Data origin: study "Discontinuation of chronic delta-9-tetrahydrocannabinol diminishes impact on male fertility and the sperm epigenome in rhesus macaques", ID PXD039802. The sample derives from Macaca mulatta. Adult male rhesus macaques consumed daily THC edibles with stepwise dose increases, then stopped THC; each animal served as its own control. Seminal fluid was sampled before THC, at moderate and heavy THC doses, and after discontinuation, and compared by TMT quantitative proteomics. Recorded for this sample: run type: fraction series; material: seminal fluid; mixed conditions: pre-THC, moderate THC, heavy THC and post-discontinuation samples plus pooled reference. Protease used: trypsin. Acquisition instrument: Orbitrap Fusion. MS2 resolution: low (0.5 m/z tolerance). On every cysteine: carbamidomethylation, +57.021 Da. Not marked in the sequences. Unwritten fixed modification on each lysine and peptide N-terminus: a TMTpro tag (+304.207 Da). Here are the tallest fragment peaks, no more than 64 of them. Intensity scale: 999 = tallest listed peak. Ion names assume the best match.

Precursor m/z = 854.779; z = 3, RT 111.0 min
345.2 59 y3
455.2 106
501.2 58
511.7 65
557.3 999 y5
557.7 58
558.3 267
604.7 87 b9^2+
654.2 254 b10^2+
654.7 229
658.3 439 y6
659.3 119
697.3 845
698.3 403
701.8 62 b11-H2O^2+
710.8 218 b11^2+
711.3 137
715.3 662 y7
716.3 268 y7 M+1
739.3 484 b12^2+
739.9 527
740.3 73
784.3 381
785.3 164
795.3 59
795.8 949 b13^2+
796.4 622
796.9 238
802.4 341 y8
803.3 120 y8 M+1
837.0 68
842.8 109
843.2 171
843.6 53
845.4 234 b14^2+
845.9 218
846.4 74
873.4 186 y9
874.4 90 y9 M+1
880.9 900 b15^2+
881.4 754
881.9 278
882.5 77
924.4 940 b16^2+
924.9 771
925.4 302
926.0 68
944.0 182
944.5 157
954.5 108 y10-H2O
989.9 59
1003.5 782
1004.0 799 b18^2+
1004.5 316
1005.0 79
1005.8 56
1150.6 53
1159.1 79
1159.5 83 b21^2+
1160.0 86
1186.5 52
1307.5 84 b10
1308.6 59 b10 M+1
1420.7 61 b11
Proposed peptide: GSLDDTEADVLGLVASGTPDVAR
Match confidence: very likely, 90%
Alternatives: none found